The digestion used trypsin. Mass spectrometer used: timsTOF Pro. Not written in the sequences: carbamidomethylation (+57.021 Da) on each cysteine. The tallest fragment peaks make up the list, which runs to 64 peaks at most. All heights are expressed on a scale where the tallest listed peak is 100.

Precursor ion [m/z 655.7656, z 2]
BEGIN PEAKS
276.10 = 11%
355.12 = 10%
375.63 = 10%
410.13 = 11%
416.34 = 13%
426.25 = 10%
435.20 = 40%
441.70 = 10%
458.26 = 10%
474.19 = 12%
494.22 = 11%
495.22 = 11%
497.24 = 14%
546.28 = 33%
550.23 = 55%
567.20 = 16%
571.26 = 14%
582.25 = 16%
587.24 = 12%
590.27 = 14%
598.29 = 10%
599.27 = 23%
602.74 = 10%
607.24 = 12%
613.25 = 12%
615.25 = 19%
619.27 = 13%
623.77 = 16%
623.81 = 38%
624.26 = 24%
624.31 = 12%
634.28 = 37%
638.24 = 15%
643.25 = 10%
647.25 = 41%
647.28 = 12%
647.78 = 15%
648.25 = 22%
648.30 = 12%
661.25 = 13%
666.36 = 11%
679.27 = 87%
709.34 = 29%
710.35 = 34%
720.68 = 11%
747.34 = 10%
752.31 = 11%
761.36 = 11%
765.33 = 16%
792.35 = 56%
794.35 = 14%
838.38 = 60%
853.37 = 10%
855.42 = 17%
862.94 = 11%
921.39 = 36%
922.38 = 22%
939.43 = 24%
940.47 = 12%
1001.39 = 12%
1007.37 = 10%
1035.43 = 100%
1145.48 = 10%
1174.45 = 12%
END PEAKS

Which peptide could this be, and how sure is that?
1. M[Oxidation]QNELEDMER: 99%

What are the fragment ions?
276.10	b2
435.20	y3
550.23	y4
582.25	y9^2+
623.77	precursor-CH4SO^2+
647.25	precursor-NH3^2+
661.25	y5-H2O
679.27	y5
792.35	y6
921.39	y7
1007.37	b8
1035.43	y8
1145.48	y9-H2O
Likely interfering peptide: EDQTEYLEER (2+), giving y4 546.28, y5 709.34, y6 838.38, y7 939.43